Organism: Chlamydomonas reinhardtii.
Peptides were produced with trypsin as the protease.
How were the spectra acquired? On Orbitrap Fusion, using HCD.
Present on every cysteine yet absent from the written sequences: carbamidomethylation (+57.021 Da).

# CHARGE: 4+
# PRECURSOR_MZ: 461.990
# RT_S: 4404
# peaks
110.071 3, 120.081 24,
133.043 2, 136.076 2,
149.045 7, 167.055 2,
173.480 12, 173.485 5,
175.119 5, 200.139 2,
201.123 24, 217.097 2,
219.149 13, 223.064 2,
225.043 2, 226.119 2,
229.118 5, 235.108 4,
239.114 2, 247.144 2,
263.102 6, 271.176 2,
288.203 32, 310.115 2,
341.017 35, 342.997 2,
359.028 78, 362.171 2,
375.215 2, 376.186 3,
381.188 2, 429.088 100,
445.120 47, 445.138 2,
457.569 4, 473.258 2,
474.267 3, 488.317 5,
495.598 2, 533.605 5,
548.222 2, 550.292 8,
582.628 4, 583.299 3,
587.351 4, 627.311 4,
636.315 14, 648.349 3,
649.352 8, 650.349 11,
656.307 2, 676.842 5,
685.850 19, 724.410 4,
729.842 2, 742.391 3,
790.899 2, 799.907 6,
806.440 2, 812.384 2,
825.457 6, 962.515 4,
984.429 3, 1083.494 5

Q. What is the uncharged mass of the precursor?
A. The value is 1843.931 Da, the product of (m/z − 1.00728) and 4.

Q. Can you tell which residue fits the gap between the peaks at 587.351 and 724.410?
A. The gap equals 137.059 and corresponds to histidine (H), which has a residue mass of 137.059.

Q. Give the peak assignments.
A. 175.12 y1 +R, 288.20 y2 +L, 474.27 y4 +AD, 587.35 y5 +L, 724.41 y6 +H, 825.46 y7 +T, 962.52 y8 +H, 550.29 y9++ +H, 636.32 y11++ +GD, 685.85 y12++ +V, 457.57 y12+++, 742.39 y13++ +I, 799.91 y14++ +D, 533.61 y14+++, 582.63 y15+++ +F, 247.14 b2 +VF, 362.17 b3 +D, 271.18 y2-NH3, 627.31 y11-H2O++, 676.84 y12-H2O++, 790.90 y14-H2O++, 219.15 a2, 310.12 GDH internal, 376.19 FDI internal, 110.07 Imm-H, 120.08 Imm-F

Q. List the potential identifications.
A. VFDIVGDHHTHLADLR
Estimated confidence: near certain